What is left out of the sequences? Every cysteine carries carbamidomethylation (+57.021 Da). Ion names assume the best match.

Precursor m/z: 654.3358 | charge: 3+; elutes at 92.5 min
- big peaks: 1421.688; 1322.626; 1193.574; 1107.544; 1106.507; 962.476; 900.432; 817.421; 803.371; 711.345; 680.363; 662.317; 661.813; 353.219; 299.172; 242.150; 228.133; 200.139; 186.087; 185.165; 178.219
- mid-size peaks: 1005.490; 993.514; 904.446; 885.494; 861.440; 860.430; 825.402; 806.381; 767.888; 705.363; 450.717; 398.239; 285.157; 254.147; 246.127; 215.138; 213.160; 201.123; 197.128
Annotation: 680.363: y6; 817.421: y7 +H; 904.446: y8 +S; 1005.490: y9 +T; 1193.574: y11 +ST; 1322.626: y12 +E; 661.813: y12 2+; 1421.688: y13 +V; 711.345: y13 2+; 767.888: y14 2+ +L; 860.430: y16 2+ +AN; 242.150: b3 +AAV; 285.157: internal VAN; 299.172: internal ANL; 398.239: internal VANL; 662.317: y12 2+ iso1
Possible sequences:
#1 AAVANLVESTTSHFGLSEK 99%
Modified residues: none
Formula: C85H137N23O30
Precursor mass error: -2.3 ppm
Share of listed intensity explained: 47%
Protein match: Oxygen-regulated protein 1 (RP1, P56715)
Species: Homo sapiens

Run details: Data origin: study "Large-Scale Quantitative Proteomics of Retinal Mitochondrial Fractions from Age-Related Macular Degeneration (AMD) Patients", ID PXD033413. The biological source of the sample is Homo sapiens. Recorded for this sample: material: retinal pigment epithelium, organelle-enriched fraction; clinical group: early AMD (Minnesota Grading System stage 2). The protease here was trypsin. MS/MS acquired on Orbitrap Fusion Lumos.